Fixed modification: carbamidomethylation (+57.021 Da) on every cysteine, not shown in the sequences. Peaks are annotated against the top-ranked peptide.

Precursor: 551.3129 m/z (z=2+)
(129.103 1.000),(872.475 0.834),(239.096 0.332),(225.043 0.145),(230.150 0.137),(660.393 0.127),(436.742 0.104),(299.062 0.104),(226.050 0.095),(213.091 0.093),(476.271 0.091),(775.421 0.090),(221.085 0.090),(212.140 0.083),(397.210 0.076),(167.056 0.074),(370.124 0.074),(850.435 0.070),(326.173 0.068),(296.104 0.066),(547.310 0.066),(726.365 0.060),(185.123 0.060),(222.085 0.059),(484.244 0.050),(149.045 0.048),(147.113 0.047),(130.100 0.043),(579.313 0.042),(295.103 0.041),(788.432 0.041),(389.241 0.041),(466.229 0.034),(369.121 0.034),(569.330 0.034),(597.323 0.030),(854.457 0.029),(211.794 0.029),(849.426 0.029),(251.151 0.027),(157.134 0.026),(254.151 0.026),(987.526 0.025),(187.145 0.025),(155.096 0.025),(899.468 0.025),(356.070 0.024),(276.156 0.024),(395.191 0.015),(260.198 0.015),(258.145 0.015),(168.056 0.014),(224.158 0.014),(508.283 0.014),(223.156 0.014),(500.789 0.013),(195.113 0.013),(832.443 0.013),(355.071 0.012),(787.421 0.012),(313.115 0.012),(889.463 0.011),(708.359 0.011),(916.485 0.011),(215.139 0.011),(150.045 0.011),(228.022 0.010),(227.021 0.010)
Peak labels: y1 +K (147.113) | y2 +E (276.156) | y3 +L (389.241) | y4 +S (476.271) | y5 +A (547.310) | y6 +L (660.393) | y7 +D (775.421) | y8 +P (872.475) | y8++ (436.742) | y9++ +K (500.789) | b2 +TK (230.150) | y1-H2O (129.103) | y2-H2O (258.145) | y8-H2O (854.457) | b2-H2O (212.140) | internal-PDL (326.173) | internal-PDLA (397.210) | internal-PDLAS (484.244) | internal-PDLASL (597.323)
Sequence: TKPDLASLEK
Chance of being right: 99%
Next best: nothing close
Mods: none
Precursor mass error: +3.2 ppm
Explained intensity: 58%
Bond coverage: 9 of 9
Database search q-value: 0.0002
Protein's organism: Brucella abortus
Neutral mass: 1100.611 Da

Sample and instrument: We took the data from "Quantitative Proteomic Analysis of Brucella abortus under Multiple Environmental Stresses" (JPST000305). The sample was taken from Brucella abortus. Proteins were digested with trypsin. Acquisition was done on Q Exactive.